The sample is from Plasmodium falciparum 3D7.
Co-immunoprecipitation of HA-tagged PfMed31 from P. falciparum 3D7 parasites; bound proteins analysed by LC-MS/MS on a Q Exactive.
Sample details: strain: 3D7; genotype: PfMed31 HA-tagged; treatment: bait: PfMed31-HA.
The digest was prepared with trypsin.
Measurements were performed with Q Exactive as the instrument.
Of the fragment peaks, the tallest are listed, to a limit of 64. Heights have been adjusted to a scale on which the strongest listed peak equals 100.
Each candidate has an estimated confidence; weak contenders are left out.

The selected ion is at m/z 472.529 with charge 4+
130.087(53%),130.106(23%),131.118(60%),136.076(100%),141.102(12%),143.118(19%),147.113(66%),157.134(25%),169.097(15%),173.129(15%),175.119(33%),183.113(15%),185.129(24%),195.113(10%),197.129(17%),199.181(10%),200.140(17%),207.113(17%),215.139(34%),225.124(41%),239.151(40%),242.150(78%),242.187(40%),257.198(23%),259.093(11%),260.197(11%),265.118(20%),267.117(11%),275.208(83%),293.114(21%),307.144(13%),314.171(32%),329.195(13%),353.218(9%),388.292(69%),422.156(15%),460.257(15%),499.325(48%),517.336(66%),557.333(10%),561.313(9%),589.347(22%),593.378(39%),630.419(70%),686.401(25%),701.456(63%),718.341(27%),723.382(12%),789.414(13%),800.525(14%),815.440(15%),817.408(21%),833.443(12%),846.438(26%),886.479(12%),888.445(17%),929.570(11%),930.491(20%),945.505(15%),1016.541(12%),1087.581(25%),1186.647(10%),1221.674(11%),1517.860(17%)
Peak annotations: {"Imm-Y": 136.076, "y(2)": 275.208, "b(2)": 242.150, "y(5)": 630.419, "y(3)": 388.292, "y(4)": 517.336, "y(1)": 147.113, "y(6)": 701.456, "y(1)-NH3": 130.087, "y(4)-H2O": 499.325, "b(2)-NH3": 225.124, "int IK": 242.187, "int ALE": 314.171, "int PAKYEE": 718.341, "int AL-CO": 157.134, "b(9)": 1087.581, "int AL": 185.129, "y(2)-H2O": 257.198, "int YE": 293.114, "int YE-CO": 265.118, "int AK": 200.140, "y(13)": 1517.860, "int PAKY": 460.257, "int PA": 169.097, "int YEE": 422.156, "y(7)": 800.525, "int PA-CO": 141.102, "y(10)": 1221.674, "int EE": 259.093, "y(8)": 929.570, "b(10)": 1186.647, "b(3)-NH3": 353.218}
Peptide call: LQKPAKYEEVALEIKK
Certainty: 0.99
Mods: none
Formula: C87H147N21O25
Monoisotopic mass: 1886.0877 Da
Bond coverage: 11 of 15
Protein: Glyceraldehyde-3-phosphate dehydrogenase (PF3D7_1462800, Q8IKK7)
Location: 252-267
Organism: Plasmodium falciparum
Measured neutral mass: 1886.087 Da
Residues the ladder does not order: L1-Q2, P4-K6, Y7-E8